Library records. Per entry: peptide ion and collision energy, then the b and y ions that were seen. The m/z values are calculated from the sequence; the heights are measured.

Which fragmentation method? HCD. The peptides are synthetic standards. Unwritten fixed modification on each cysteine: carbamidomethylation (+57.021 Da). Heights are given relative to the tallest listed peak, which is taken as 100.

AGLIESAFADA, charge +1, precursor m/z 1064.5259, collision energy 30
(205.082;13) [y2]
(242.150;100) [b3]
(276.119;9) [y3]
(355.234;49) [b4]
(423.187;20) [y4]
(484.277;28) [b5]
(494.225;11) [y5]
(571.309;29) [b6]
(581.257;9) [y6]
(642.346;53) [b7]
(789.414;20) [b8]
(860.451;9) [b9]
(975.478;5) [b10]

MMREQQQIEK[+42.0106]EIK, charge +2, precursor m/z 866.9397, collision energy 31
(147.113;51) [y1]
(260.197;57) [y2]
(389.239;23) [y3]
(419.189;9) [b3]
(466.707;8) [b7^2]
(523.250;7) [b8^2]
(559.345;39) [y4]
(672.824;32) [b10^2]
(676.291;9) [b5]
(688.388;10) [y5]
(737.345;31) [b11^2]
(804.349;13) [b6]
(932.408;33) [b7]
(1045.492;60) [b8]
(1174.534;100) [b9]
(1344.640;30) [b10]
(1473.682;92) [b11]
(1586.766;22) [b12]

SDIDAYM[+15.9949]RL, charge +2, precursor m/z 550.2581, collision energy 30
(203.066;33) [b2]
(288.203;8) [y2]
(316.150;12) [b3]
(431.177;11) [b4]
(435.238;15) [y3]
(449.229;10) [y7^2]
(502.214;3) [b5]
(598.302;37) [y4]
(665.278;6) [b6]
(669.339;47) [y5]
(784.366;100) [y6]
(897.450;15) [y7]
(1012.477;3) [y8]

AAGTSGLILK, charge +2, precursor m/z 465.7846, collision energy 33
(143.081;100) [b2]
(147.113;26) [y1]
(200.103;18) [b3]
(260.197;37) [y2]
(301.151;5) [b4]
(315.713;2) [y6^2]
(366.237;4) [y7^2]
(373.281;23) [y3]
(486.365;4) [y4]
(543.386;17) [y5]
(630.419;36) [y6]
(731.466;11) [y7]
(788.488;69) [y8]
(859.525;10) [y9]

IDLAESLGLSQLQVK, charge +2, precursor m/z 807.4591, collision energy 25
(147.113;10) [y1]
(229.118;10) [b2]
(246.181;12) [y2]
(342.202;20) [b3]
(374.240;11) [y3]
(413.239;12) [b4]
(487.324;11) [y4]
(542.282;12) [b5]
(615.382;10) [y5]
(629.314;13) [b6]
(636.862;2) [y12^2]
(693.404;6) [y13^2]
(702.414;41) [y6]
(742.398;11) [b7]
(799.420;10) [b8]
(815.499;17) [y7]
(872.520;100) [y8]
(912.504;7) [b9]
(985.604;24) [y9]
(999.536;2) [b10]
(1072.636;44) [y10]
(1127.594;3) [b11]
(1201.679;29) [y11]
(1240.678;4) [b12]
(1272.716;15) [y12]
(1368.737;3) [b13]
(1385.800;3) [y13]
(1467.805;4) [b14]
(1500.827;2) [y14]

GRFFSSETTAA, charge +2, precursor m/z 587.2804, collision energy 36
(161.092;51) [y2]
(214.130;8) [b2]
(508.267;23) [b4]
(595.299;31) [b5]
(682.331;52) [b6]
(811.373;100) [b7]
(912.421;29) [b8]
(1013.469;21) [b9]

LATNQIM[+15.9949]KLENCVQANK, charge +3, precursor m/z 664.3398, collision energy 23
(185.128;45) [b2]
(261.156;9) [y2]
(286.176;18) [b3]
(332.193;18) [y3]
(460.251;18) [y4]
(528.278;9) [b5]
(559.320;18) [y5]
(579.813;27) [b10^2]
(602.311;18) [y10^2]
(675.829;27) [y11^2]
(719.350;18) [y6]
(732.371;55) [y12^2]
(796.400;27) [y13^2]
(833.393;55) [y7]
(853.422;55) [y14^2]
(903.945;100) [y15^2]
(939.464;36) [y16^2]
(962.436;36) [y8]